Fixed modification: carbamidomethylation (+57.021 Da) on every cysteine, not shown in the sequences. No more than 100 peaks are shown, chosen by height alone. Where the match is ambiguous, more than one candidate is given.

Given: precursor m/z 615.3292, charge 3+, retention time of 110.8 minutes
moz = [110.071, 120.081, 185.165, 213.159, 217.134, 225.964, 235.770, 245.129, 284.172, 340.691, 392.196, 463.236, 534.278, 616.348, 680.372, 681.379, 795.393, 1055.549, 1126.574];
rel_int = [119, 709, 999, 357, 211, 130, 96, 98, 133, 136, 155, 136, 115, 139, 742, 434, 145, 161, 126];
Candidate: LVNPFFAFLDPEVAHK, fairly high
PTMs: none; Molecular formula: C90H130N20O22; Calculated mass: 1842.9669 Da; Matched intensity: 91%; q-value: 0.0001; Measured neutral mass: 1842.966 Da; Residues whose order the peaks leave open: L1-V2, N3-F6, F8-L9, P11-A14, H15-K16
Identified fragments:
  284.17 y2
  680.37 y6
  340.69 y6++
  795.39 y7
  1055.55 y9
  1126.57 y10
  213.16 b2
  185.17 a2
  217.13 internal PF-CO
  245.13 internal PF
  392.20 internal PFF
  463.24 internal PFFA
  110.07 H immonium
  120.08 F immonium
  681.38 y6 13C

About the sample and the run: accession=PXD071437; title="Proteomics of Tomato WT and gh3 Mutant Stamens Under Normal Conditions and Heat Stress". The sample was sourced from Solanum lycopersicum. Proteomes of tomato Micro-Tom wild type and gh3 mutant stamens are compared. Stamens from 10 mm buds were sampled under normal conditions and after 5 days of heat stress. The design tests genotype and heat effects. Protease used: trypsin. Instrument for these spectra: Q Exactive.